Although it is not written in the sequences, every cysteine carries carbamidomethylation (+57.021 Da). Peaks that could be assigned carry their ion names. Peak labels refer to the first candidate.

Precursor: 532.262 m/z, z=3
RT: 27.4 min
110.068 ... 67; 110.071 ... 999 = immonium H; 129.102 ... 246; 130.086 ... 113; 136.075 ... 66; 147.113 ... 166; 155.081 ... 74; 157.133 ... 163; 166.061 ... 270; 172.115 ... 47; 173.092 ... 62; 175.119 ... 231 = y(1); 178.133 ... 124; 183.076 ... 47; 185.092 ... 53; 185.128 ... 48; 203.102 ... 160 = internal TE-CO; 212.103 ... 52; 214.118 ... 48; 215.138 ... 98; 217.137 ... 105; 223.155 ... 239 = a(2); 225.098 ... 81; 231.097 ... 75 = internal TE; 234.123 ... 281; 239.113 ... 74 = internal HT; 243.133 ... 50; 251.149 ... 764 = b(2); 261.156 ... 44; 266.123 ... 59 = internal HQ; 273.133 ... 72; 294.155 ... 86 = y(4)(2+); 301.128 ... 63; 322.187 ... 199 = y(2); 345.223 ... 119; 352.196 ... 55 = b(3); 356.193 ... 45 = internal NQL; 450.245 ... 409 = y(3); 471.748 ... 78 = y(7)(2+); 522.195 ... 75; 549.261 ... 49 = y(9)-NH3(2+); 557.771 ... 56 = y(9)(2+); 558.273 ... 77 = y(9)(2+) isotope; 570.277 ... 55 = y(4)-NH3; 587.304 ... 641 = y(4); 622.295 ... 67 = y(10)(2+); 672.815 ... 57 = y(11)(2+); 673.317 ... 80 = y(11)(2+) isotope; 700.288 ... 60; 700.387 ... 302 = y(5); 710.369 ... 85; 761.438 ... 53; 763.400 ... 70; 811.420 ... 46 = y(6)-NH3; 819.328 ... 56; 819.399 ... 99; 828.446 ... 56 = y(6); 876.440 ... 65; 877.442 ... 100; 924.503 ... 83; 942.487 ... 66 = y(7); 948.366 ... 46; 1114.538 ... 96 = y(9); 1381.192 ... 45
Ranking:
  LHTEGDNQLHQFR 0.99
Modified residues: none
Calculated mass: 1593.7648 Da
Explained intensity: 60%
Organism: Sparus aurata

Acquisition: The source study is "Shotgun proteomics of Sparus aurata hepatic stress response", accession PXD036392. Sample origin: Sparus aurata. Protease for the digest: trypsin. The mass spectrometer used for acquisition was Q Exactive.